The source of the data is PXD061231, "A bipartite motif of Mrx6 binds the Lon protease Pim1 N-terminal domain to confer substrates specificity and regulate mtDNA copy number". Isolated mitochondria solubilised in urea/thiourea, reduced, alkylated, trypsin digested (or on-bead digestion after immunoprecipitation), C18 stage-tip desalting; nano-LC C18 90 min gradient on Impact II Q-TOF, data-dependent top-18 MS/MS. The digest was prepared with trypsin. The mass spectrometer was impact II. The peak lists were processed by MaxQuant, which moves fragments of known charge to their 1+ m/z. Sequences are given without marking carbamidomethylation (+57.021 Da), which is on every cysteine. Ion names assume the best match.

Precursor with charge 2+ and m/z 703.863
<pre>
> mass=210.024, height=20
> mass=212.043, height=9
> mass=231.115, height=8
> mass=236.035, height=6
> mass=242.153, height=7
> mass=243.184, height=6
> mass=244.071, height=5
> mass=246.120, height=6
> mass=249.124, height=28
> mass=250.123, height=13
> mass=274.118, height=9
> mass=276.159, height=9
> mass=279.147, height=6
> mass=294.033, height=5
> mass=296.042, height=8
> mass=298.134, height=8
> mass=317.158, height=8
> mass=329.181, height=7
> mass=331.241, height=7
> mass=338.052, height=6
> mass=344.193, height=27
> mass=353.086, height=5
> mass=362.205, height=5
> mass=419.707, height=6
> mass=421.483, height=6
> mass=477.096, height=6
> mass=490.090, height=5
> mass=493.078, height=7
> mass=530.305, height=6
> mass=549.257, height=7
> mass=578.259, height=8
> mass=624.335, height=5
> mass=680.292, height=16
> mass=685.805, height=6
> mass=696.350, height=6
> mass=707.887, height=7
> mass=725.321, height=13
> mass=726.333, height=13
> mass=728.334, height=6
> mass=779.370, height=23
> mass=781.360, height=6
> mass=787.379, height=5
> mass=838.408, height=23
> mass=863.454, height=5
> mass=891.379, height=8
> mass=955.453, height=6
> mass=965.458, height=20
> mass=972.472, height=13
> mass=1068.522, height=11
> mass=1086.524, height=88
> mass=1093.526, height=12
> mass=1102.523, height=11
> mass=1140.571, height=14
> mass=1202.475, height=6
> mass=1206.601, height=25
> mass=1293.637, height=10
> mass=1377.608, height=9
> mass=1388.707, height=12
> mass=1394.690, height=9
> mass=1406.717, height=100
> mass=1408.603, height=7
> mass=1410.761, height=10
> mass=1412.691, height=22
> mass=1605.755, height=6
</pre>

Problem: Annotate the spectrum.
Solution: 1406.717 is prec; 1206.601 is y11; 779.370 is y7; 965.458 is y9; 680.292 is y6; 1093.526 is y10; 1293.637 is y12; 276.159 is y2; 549.257 is y5

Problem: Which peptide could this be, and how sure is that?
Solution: LSLQSVVMGSEEK
Assignment confidence: 99%

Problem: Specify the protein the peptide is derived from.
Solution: Small ribosomal subunit protein mS46 (RSM28, Q03430), residues 331 to 343.